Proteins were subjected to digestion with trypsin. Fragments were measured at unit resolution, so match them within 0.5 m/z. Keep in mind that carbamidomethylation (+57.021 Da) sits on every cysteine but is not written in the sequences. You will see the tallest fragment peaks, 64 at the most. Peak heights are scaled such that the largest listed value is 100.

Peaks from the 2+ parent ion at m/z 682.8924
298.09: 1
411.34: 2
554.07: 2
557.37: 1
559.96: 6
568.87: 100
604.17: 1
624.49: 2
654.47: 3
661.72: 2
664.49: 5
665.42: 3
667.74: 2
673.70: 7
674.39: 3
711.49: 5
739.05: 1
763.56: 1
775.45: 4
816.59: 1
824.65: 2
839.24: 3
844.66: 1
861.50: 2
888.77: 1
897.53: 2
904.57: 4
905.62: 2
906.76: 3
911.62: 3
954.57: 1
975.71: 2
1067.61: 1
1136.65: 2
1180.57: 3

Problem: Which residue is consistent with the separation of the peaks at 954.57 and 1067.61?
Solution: Observed difference: 113.04. Matching residue: leucine or isoleucine (L/I). Residue mass: 113.08.

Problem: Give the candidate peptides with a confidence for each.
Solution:
- DIPQSLSNVILR[+10.0083] 99%

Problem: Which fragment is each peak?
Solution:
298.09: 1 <?>
411.34: 2 <y3>
554.07: 2 <?>
557.37: 1 <?>
559.96: 6 <y10-18^2>
568.87: 100 <y10^2>
604.17: 1 <?>
624.49: 2 <y5>
654.47: 3 <b6>
661.72: 2 <?>
664.49: 5 <?>
665.42: 3 <?>
667.74: 2 <?>
673.70: 7 <?>
674.39: 3 <?>
711.49: 5 <y6>
739.05: 1 <?>
763.56: 1 <?>
775.45: 4 <?>
816.59: 1 <?>
824.65: 2 <?>
839.24: 3 <?>
844.66: 1 <?>
861.50: 2 <?>
888.77: 1 <?>
897.53: 2 <?>
904.57: 4 <?>
905.62: 2 <?>
906.76: 3 <?>
911.62: 3 <y8>
954.57: 1 <b9>
975.71: 2 <?>
1067.61: 1 <b10>
1136.65: 2 <y10>
1180.57: 3 <b11>

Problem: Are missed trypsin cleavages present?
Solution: Missed sites: 0.